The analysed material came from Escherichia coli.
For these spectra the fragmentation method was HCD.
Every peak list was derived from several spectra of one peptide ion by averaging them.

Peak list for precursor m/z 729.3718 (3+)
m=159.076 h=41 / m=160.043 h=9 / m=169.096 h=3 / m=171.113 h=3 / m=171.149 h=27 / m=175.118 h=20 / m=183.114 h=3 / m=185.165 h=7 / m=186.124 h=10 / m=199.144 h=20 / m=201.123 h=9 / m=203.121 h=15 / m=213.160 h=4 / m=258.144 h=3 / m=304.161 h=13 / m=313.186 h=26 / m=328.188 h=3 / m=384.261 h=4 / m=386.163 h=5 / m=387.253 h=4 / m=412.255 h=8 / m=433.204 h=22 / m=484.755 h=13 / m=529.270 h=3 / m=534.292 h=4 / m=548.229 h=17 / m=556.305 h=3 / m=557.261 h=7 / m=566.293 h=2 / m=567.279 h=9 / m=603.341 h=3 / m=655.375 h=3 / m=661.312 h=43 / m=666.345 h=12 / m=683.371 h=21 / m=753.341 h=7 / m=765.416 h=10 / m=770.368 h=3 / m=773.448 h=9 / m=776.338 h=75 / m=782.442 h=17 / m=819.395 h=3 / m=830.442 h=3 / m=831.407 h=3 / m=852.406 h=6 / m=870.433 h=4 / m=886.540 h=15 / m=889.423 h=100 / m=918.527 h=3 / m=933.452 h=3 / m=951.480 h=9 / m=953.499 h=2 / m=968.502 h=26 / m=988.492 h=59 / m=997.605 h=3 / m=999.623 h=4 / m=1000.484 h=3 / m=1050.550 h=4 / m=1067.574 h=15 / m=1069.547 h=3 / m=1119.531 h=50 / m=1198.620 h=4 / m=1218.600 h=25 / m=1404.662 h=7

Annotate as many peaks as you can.
175.12 y1 +R, 304.16 y2 +E, 433.20 y3 +E, 548.23 y4 +D, 661.31 y5 +I, 776.34 y6 +D, 889.42 y7 +L, 988.49 y8 +V, 1119.53 y9 +M, 1218.60 y10 +V, 1404.66 y11 +E[+57.0215], 199.14 b2 +VV, 313.19 b3 +N, 412.26 b4 +V, 683.37 b7 +GDV, 782.44 b8 +V, 968.50 b9 +E[+57.0215], 1067.57 b10 +V, 1198.62 b11 +M, 566.29 b6-H2O, 567.28 b6-NH3, 666.35 b7-NH3, 765.42 b8-NH3, 951.48 b9-NH3, 1050.55 b10-NH3, 171.15 a2, 384.26 a4, 655.38 a7, 185.17 internal-VL-CO, 213.16 internal-VL, 328.19 internal-VLD, 386.16 internal-NVGD

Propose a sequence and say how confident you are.
VVNVGDVVE[+57.0215]VMVLDIDEER (prob. 0.99)

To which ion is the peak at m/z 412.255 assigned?
For m/z 412.255, the assignment is b4: the first 4 residues (VVNV), charge 1+.

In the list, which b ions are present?
b2, b3, b4, b7, b8, b9, b10 and b11.

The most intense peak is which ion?
m/z 889.423 = y7; the last 7 residues (LDIDEER), charge 1+.

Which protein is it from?
Small ribosomal subunit protein bS1 (rpsA, P0AG67), residues 321 to 339.